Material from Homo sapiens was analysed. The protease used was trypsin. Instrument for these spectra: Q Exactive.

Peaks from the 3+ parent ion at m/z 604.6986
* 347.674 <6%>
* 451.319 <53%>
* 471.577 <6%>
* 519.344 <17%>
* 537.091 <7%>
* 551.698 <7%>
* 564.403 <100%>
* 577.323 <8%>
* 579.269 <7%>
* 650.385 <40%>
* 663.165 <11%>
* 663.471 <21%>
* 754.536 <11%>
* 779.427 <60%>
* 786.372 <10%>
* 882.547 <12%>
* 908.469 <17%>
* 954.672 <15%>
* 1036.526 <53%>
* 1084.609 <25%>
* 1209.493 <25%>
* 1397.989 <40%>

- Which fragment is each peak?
  564.403: y2 | 779.427: b4 | 451.319: y1 | 1036.526: b6 | 650.385: b3 | 663.471: y3 | 908.469: b5 | 519.344: b2

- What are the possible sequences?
  (+304.21)-TIMEEQLVLK(+304.21) [near certain]

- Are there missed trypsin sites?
  None were missed.

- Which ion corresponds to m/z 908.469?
  The peak at m/z 908.469 is b5: the first 5 residues (TIMEE), charge 1+.

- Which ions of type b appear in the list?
  b2, b3, b4, b5 and b6.